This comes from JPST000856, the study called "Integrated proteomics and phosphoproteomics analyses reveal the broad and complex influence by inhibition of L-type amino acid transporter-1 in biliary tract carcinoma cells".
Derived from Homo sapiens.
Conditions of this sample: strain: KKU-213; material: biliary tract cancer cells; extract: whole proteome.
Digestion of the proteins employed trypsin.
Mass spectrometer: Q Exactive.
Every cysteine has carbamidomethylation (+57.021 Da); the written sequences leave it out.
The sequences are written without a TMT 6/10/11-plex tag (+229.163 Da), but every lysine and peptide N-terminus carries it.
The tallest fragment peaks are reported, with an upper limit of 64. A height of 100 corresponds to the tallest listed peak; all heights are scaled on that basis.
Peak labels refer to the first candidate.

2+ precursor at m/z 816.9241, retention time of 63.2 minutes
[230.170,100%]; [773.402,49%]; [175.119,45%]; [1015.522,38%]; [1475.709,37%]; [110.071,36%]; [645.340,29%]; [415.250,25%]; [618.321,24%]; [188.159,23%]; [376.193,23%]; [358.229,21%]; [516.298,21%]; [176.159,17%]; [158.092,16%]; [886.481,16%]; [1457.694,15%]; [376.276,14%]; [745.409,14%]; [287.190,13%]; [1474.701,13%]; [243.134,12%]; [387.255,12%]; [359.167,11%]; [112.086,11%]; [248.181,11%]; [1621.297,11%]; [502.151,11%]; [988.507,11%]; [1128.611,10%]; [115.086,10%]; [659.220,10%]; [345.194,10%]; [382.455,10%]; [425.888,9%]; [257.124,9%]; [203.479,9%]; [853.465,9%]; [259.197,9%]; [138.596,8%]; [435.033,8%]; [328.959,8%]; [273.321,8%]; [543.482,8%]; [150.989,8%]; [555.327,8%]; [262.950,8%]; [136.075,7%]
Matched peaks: 175.119 is y1 +R, 376.193 is y3 +NS, 618.321 is y5 +LE, 988.507 is y8 +QLE, 287.190 is b1 +G, 415.250 is b2 +Q, 516.298 is b3 +T, 645.340 is b4 +E, 773.402 is b5 +Q, 886.481 is b6 +L, 1015.522 is b7 +E, 1128.611 is b8 +L, 158.092 is y1-NH3, 359.167 is y3-NH3, 259.197 is a1, 387.255 is a2, 745.409 is a5, 243.134 is int LE, 112.086 is imm. R-NH3, 230.170 is tag ion
Interpretation: GQTEQLELENSR
Posterior probability: 0.99
Mods: only the fixed ones; Molecular formula: C64[13C]4H114N19[15N]O26; Monoisotopic mass: 1631.8318 Da; Precursor error: +1.2 ppm; Explained intensity: 58%; Bonds covered: 10 of 11; Protein's organism: Homo sapiens; Stretches of unproven order: N10-S11